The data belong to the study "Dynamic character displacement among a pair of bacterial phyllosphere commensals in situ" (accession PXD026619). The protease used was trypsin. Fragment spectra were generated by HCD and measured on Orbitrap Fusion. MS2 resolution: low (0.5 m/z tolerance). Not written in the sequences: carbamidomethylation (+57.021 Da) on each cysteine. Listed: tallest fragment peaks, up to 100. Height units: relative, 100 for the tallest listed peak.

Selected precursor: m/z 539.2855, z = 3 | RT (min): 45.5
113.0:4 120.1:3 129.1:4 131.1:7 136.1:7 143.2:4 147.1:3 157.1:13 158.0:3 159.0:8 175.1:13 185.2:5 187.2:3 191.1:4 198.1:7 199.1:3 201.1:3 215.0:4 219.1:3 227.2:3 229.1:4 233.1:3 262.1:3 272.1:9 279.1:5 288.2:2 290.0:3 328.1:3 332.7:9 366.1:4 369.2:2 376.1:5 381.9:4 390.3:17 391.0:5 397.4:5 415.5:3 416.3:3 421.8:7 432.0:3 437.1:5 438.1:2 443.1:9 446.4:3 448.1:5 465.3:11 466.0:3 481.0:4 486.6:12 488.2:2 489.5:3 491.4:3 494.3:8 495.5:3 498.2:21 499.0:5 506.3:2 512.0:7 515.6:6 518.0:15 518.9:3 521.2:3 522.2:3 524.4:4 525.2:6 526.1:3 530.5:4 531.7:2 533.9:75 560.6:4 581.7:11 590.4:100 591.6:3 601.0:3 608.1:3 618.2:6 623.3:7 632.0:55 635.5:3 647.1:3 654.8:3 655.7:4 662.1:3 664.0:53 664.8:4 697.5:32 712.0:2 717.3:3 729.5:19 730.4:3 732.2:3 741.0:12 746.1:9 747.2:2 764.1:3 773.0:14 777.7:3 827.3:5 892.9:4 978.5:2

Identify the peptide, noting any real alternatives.
ASMM(ox)LATDRVHVLR, probability 99%

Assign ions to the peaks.
mz,ion
157.1,y1-H2O
159.0,b2
175.1,y1
272.1,b3-H2O
288.2,y2
290.0,b3
332.7,y8+++
390.3,y6++
437.1,b4
443.1,y11+++
486.6,y12+++
498.2,y8++
524.4,y4
533.9,y9++
590.4,y10++
623.3,y5
664.0,y11++
729.5,y12++
773.0,y13++

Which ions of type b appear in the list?
b2, b3 and b4.

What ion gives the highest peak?
Peak at m/z 590.4, assigned y10++: the last 10 residues (LATDRVHVLR), charge 2+.